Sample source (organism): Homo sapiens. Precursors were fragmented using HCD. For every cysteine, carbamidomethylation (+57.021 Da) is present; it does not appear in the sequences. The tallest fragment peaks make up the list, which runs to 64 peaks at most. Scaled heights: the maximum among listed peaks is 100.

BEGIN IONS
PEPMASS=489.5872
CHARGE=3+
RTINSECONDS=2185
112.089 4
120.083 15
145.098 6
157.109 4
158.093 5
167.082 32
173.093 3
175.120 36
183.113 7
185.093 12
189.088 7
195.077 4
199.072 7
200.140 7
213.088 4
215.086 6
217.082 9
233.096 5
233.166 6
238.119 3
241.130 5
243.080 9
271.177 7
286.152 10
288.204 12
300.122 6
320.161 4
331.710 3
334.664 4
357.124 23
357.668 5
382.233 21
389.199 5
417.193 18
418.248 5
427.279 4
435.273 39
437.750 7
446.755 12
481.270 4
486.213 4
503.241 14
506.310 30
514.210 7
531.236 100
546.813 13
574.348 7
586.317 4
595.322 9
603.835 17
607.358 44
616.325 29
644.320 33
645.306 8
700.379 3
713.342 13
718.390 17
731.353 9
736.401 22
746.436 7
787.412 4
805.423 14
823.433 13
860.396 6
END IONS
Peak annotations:
y1 +R	175.120
y2 +I	288.204
y3 +F	435.273
y4 +A	506.310
y5 +T	607.358
y6 +E	736.401
y7 +S	823.433
b2 +RE	286.152
b3 +M	417.193
b4 +N	531.236
b5 +L	644.320
b6 +S	731.353
b7 +E	860.396
y1-H2O	157.109
y1-NH3	158.093
y2-NH3	271.177
y3-NH3	418.248
y6-H2O	718.390
y7-H2O	805.423
b4-NH3	514.210
b6-H2O	713.342
b6-NH3(2+)	357.668
a3	389.199
a4	503.241
a5	616.325
int TA-CO	145.098
int TA	173.093
int SE-CO	189.088
int SE-H2O	199.072
int SE	217.082
int TAF	320.161
immonium F	120.083
Rank 1: REMNLSETAFIR [almost certain]
Mods: none | Calculated monoisotopic mass: 1465.7347 Da | Explained intensity: 67%